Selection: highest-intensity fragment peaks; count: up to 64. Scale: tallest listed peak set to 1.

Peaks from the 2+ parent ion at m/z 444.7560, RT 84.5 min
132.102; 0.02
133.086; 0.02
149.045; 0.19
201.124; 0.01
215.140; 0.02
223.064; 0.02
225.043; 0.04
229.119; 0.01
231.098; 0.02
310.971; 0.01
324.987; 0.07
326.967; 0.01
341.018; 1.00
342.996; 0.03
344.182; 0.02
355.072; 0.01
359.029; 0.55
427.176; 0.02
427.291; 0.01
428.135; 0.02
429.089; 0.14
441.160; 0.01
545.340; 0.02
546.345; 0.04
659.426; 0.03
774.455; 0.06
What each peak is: [(132.102, "y1"), (231.098, "b2"), (344.182, "b3"), (545.340, "y5")]
Leading candidate: TELITQAL, low or NDLTISLL, very low

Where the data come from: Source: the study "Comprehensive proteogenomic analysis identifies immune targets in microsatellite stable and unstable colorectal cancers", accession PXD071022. The sample was prepared from Homo sapiens. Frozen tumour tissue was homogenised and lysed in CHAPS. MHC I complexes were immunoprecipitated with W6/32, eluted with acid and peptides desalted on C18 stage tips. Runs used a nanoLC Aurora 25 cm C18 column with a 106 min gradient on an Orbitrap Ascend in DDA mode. Conditions of this sample: material: primary tumor tissue (colon); clinical group: colorectal adenocarcinoma; extract: HLA class I peptides (W6/32 immunoprecipitation). The peptides were analyzed without enzymatic digestion. MS used: Orbitrap Ascend.